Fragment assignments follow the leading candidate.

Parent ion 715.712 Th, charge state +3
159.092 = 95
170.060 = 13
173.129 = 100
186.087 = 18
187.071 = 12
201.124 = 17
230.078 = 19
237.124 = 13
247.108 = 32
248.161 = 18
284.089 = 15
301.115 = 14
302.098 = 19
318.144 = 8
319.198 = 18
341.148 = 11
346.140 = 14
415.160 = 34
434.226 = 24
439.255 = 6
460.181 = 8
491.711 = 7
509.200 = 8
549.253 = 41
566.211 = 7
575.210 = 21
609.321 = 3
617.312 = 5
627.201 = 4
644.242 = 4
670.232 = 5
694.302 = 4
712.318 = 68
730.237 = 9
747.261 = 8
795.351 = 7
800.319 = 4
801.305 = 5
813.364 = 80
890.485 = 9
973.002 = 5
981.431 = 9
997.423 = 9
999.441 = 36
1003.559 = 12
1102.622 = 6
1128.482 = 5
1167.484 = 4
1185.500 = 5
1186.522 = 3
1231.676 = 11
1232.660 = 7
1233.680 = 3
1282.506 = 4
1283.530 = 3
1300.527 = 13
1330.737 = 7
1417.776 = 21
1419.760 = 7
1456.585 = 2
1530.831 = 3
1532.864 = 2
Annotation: {"a2": 173.129, "b2": 201.124, "y7": 890.485, "y17++": 973.002, "y8": 1003.559, "y9": 1102.622, "y10": 1231.676, "y11": 1330.737, "y12": 1417.776, "y13": 1530.831}
Candidate peptides:
- SINDNAISVEVIQNIMEKK: fairly confident, 90%
Modified residues: none
Formula: C91H157N25O32S
Monoisotopic mass: 2144.1147 Da
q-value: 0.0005
From protein: Voltage-dependent anion-selective channel protein, putative (PF3D7_1432100, Q8ILE3)
Position in protein: 202-220
Organism: Plasmodium falciparum
Measured neutral mass: 2144.114 Da

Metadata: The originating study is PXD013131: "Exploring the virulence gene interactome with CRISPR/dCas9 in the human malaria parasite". The sample under study is from Plasmodium falciparum 3D7. The sample: strain: 3D7. The protein sample was treated with trypsin for digestion. Measured on Q Exactive HF-X (HCD).